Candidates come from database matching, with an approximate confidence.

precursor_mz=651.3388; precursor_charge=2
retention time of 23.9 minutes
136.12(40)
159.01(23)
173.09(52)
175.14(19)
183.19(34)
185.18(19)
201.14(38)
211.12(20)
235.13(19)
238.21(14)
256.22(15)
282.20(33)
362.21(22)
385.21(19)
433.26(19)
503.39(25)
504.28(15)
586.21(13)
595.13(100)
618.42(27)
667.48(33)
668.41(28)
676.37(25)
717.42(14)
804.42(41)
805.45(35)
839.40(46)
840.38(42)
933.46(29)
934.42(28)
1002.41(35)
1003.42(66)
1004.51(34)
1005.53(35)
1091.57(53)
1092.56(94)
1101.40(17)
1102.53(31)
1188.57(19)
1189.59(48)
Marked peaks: 175.14 y(1), 503.39 y(4), 618.42 y(5), 717.42 y(6), 804.42 y(7), 933.46 y(8), 1004.51 y(9), 1091.57 y(10), 1188.57 y(11), 595.13 y(11)++, 211.12 b(2), 183.19 a(2)
Putative peptide: LPSAESVDQVTR, probability 99%
Theoretical neutral mass: 1300.6623 Da
Precursor error: +0.6 ppm
Bonds covered: 9 of 11
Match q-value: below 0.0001
Species: Mus musculus
Precursor neutral mass: 1300.663 Da

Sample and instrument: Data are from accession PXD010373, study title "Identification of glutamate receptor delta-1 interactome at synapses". The sample was taken from Mus musculus. Enzymatic digestion was performed using trypsin. Instrument: Orbitrap Fusion Lumos (fragmentation by HCD). Fragment masses are of low resolution, good to about 0.5 m/z.